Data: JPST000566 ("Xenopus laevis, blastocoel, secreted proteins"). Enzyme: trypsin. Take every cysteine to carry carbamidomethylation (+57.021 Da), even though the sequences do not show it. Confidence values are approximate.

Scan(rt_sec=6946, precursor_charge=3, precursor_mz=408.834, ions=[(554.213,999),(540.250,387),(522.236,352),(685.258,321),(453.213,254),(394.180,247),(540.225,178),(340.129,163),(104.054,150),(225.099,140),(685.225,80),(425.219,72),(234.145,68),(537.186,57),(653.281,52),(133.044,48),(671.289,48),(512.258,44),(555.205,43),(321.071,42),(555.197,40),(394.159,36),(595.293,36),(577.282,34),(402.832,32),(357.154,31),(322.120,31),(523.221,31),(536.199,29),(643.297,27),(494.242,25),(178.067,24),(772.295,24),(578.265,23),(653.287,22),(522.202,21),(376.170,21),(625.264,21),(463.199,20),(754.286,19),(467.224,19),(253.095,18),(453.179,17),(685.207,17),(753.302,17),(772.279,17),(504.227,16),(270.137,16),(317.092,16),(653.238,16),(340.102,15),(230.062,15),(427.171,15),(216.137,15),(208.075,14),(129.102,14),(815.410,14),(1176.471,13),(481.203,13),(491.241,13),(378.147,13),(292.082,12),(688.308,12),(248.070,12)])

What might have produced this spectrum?
SHDISMCCSK
Confidence in the match: 99%

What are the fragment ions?
104.054: immonium M; 129.102: y1-H2O; 133.044: immonium C(cam); 216.137: y2-H2O; 225.099: b2; 230.062: internal-CS-H2O; 234.145: y2; 248.070: internal-CS; 253.095: internal-HD; 292.082: internal-MC; 321.071: internal-CC; 322.120: b3-H2O; 340.129: b3; 376.170: y3-H2O; 394.180: y3; 402.832: parent-H2O^3+; 425.219: a4; 453.213: b4; 512.258: a5; 522.236: b5-H2O; 536.199: y4-H2O; 537.186: y4-NH3; 540.250: b5; 554.213: y4; 643.297: a6; 653.281: b6-H2O; 671.289: b6; 685.258: y5; 754.286: y6-H2O; 772.279: y6

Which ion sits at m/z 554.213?
m/z 554.213 represents y4, namely the last 4 residues (CCSK), charge 1+.

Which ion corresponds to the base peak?
The peak at m/z 554.213 belongs to y4, i.e. the last 4 residues (CCSK), charge 1+.